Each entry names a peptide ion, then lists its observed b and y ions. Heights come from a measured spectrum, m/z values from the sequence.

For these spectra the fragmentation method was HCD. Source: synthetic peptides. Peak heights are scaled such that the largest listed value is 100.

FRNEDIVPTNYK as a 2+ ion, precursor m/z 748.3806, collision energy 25
147.113 9 y1
304.177 2 b2
310.176 15 y2
424.219 7 y3
486.251 1 b8++
525.267 2 y4
547.262 3 b4
593.796 3 b10++
622.320 77 y5
662.289 25 b5
675.328 9 b11++
721.388 9 y6
775.373 14 b6
834.472 16 y7
874.442 100 b7
949.499 3 y8
1072.542 6 b9
1186.585 17 b10
1192.584 4 y10
1349.648 9 b11

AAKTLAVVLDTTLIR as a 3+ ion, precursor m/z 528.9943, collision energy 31
143.081 1 b2
175.119 11 y1
271.176 6 b3
278.676 2 b6++
288.203 11 y2
302.195 1 y5++
328.211 4 b7++
372.224 2 b4
377.745 8 b8++
401.287 18 y3
416.250 2 y7++
485.308 6 b5
502.335 26 y4
542.324 3 b11++
556.345 35 b6
603.382 52 y5
655.414 91 b7
718.409 100 y6
754.482 45 b8
757.469 2 y14++
831.493 52 y7
867.566 2 b9
930.562 9 y8
982.593 1 b10

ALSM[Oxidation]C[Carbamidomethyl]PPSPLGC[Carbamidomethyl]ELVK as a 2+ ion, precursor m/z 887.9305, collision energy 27
147.113 5 y1
185.128 2 b2
246.181 3 y2
272.160 3 b3
359.265 2 y3
419.196 6 b4
488.308 2 y4
550.294 1 y10++
579.227 18 b5
598.821 25 y11++
648.339 1 y5
676.279 4 b6
678.836 13 y12++
705.360 10 y6
752.354 5 y13++
795.870 8 y14++
852.412 2 y15++
860.364 7 b8
915.497 26 y8
1002.529 6 y9
1070.501 3 b10
1099.582 20 y10
1196.634 100 y11
1356.665 15 y12
1590.732 1 y14
1628.748 1 b15

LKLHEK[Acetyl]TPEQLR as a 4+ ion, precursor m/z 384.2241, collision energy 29
175.119 54 y1
242.186 8 b2
288.203 81 y2
298.180 2 b7+++
321.682 2 y5++
396.242 22 b6++
416.262 96 y3
446.766 100 b7++
492.329 5 b4
495.293 10 b8++
545.304 12 y4
559.814 6 b9++
621.372 6 b5
642.357 7 y5
791.477 9 b6
892.525 12 b7

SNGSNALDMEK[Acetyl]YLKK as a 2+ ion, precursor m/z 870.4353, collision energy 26
147.113 21 y1
202.082 19 b2
259.104 17 b3
275.208 23 y2
346.136 6 b4
388.292 15 y3
531.216 16 b6
551.355 26 y4
644.300 6 b7
697.871 7 y11++
721.461 20 y5
741.387 7 y12++
759.327 7 b8
769.898 39 y13++
826.919 8 y14++
850.503 17 y6
981.544 46 y7
1096.571 100 y8
1209.655 69 y9
1280.692 46 y10
1394.735 19 y11
1538.788 17 y13

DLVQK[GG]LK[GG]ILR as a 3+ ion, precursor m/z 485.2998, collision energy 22
175.119 4 y1
229.118 34 b2
288.203 4 y2
322.216 8 y4++
328.187 11 b3
378.758 13 y5++
401.287 13 y3
456.245 2 b4
499.827 20 y6++
527.306 5 b7++
563.856 38 y7++
583.848 1 b8++
613.391 100 y8++
643.425 7 y4
698.383 4 b5
756.509 3 y5
811.467 3 b6
998.647 2 y6

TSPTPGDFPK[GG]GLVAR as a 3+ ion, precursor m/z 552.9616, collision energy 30
175.119 2 y1
189.087 13 b2
246.156 3 y2
345.224 4 y3
427.764 35 y7++
458.309 3 y4
501.298 9 y8++
515.330 21 y5
587.322 2 y10++
635.849 100 y11++
686.373 11 y12++
734.899 13 y13++
757.468 4 y6
778.415 1 y14++
854.521 14 y7
1001.589 4 y8
1116.616 1 y9
1173.637 2 y10
1270.690 4 y11

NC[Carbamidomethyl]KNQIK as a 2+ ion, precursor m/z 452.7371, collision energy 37
147.113 100 y1
260.197 30 y2
275.081 24 b2
315.700 15 y5++
323.142 5 b5++
388.255 12 y3
395.716 43 y6++
403.176 13 b3
502.298 53 y4
517.219 15 b4
630.393 60 y5
645.277 9 b5
790.424 24 y6

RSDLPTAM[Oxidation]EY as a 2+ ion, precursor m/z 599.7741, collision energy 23
182.081 33 y1
311.124 21 y2
359.167 11 b3
371.198 13 b7++
444.716 48 b8++
458.159 35 y3
472.251 100 b4
509.237 37 b9++
529.196 9 y4
569.304 7 b5
630.244 4 y5
670.352 35 b6
727.297 62 y6
741.389 89 b7
840.381 2 y7
888.424 100 b8
1017.467 52 b9